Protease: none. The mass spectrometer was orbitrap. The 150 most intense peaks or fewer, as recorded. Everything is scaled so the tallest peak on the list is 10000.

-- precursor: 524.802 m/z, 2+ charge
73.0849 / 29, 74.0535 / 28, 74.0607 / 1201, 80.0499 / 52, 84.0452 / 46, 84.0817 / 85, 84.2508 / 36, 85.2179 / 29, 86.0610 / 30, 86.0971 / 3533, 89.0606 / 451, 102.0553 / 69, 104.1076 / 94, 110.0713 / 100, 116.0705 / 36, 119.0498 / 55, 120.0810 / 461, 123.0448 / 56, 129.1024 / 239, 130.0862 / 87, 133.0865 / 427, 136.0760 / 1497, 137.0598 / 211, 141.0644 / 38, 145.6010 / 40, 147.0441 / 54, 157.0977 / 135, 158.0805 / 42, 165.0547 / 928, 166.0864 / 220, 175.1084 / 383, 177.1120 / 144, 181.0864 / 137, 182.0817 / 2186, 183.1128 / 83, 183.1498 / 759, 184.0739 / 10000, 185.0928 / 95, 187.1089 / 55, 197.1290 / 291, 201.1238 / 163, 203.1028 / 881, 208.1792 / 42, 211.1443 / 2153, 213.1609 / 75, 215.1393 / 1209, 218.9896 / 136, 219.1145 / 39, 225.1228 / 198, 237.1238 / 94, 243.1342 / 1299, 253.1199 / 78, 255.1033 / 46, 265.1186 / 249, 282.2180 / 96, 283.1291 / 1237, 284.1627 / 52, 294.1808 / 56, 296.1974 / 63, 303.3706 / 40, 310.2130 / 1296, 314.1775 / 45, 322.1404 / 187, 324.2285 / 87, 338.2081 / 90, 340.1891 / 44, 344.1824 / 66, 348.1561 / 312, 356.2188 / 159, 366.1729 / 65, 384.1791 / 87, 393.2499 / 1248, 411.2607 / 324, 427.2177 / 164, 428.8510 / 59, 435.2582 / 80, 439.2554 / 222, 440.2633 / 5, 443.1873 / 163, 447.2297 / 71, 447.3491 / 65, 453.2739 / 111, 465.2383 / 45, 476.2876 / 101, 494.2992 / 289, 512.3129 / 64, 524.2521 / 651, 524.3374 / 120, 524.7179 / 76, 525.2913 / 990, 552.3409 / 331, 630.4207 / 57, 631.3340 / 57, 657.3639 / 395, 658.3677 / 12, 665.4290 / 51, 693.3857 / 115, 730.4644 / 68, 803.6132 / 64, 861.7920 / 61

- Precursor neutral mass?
  It is 1047.589 Da, since (m/z − 1.00728) × 2 gives that value.

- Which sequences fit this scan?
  {"ELIPLVTTY": "98%"}

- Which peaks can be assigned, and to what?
  y1 182.0817 | y2 283.1291 | y3 384.1791 | y6 693.3857 | b2 243.1342 | b3 356.2188 | b4 453.2739 | b6 665.4290 | y2-H2O 265.1186 | y4-H2O 465.2383 | b2-H2O 225.1228 | b3-H2O 338.2081 | b4-H2O 435.2582 | a1 102.0553 | a2 215.1393 | PLV internal 310.2130 | LIP internal 324.2285 | PLVT internal 411.2607 | PLVTT internal 512.3129 | immonium T 74.0607 | immonium E-H2O 84.0452 | immonium L/I 86.0971 | immonium Y 136.0760

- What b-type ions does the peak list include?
  b2, b3, b4 and b6.

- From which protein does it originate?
  Sterol regulatory element-binding protein cleavage-activating protein (SCAP, Q12770), residues 284 to 292.

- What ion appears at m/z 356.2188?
  m/z 356.2188: b3, the first 3 residues (ELI), charge 1+.

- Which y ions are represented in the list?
  y1, y2, y3 and y6.